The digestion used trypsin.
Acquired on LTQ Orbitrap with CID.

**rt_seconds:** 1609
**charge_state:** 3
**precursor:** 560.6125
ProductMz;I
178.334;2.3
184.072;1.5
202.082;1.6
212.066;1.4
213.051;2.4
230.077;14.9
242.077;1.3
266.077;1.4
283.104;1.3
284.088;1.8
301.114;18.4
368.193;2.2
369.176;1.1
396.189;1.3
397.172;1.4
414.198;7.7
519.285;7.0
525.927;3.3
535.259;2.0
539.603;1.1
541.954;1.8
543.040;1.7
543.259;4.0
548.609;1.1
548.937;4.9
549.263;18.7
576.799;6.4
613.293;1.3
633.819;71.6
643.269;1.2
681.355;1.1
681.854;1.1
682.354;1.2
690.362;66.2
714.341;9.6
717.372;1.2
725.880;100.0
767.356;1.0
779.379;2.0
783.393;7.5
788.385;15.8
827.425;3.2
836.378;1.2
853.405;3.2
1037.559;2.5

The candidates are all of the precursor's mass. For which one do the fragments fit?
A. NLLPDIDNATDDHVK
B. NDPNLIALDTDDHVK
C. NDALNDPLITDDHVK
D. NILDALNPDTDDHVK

Option C, NDALNDPLITDDHVK. b and y ions matched to peaks: 4 for A, 6 for B, 16 for C and 4 for D.

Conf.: near certain
Fragment assignments: 202.082 a2+; 212.066 b2-H2O+; 213.051 b2-NH3+; 230.077 b2+; 283.104 b3-H2O+; 284.088 b3-NH3+; 301.114 b3+; 396.189 b4-H2O+; 397.172 b4-NH3+; 414.198 b4+; 519.285 y9++; 576.799 y10++; 613.293 y5+; 633.819 y11++; 643.269 b6+; 681.355 y12-H2O++; 681.854 y12-NH3++; 682.354 y12-NH3++ M+1; 690.362 y12++; 714.341 y6+; 717.372 y13-NH3++; 725.880 y13++; 767.356 b14++; 783.393 y14++; 827.425 y7+; 836.378 b8-NH3+; 853.405 b8+; 1037.559 y9+